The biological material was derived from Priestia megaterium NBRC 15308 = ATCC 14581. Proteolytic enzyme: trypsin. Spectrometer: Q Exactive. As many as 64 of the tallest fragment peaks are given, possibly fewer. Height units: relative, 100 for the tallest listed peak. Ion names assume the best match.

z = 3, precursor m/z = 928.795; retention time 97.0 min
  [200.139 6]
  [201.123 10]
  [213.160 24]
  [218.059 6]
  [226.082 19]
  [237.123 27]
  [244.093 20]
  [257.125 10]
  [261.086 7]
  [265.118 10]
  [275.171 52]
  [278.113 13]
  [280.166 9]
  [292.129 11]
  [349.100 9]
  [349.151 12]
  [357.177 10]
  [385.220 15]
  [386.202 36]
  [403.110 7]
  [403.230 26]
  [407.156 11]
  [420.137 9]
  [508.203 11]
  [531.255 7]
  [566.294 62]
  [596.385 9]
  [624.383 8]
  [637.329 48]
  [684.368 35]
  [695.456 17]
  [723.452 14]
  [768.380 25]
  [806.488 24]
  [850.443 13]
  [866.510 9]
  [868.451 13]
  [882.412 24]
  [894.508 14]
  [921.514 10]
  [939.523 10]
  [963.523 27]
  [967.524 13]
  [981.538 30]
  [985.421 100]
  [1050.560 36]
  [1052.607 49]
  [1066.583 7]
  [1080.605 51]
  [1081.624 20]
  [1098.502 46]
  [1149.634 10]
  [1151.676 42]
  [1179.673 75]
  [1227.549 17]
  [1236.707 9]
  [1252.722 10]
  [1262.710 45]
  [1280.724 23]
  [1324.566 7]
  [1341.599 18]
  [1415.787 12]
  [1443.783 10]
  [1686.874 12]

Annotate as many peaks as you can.
275.171: y3
403.230: y4
566.294: y5
637.329: y6
768.380: y7
882.412: y8
985.421: y9
1098.502: y10
1227.549: y11
1341.599: y12
213.160: b2
684.368: b6
894.508: b8
981.538: b9
1080.605: b10
1179.673: b11
1280.724: b12
1443.783: b13
1686.874: b15
200.139: y2-H2O
201.123: y2-NH3
385.220: y4-H2O
386.202: y4-NH3
1324.566: y12-NH3
963.523: b9-H2O
1262.710: b12-H2O
866.510: a8
1052.607: a10
1151.676: a11
1252.722: a12
1415.787: a13
218.059: int. CN
226.082: int. NE-H2O
237.123: int. TY-CO
244.093: int. NE
257.125: int. QGA
265.118: int. TY
278.113: int. YN
292.129: int. YQ
349.100: int. CNM
349.151: int. YQG
357.177: int. NEI
407.156: int. YNE
420.137: int. CNMA
508.203: int. TYNE

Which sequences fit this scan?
{"IVEDARPLSVVTYNEICNMAYQGAK": "firm, 99%"}

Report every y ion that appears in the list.
y3, y4, y5, y6, y7, y8, y9, y10, y11 and y12.

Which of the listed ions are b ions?
b2, b6, b8, b9, b10, b11, b12, b13 and b15.

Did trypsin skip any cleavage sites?
The peptide contains none.

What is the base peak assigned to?
The m/z 985.421 peak is y9, meaning the last 9 residues (CNMAYQGAK), charge 1+.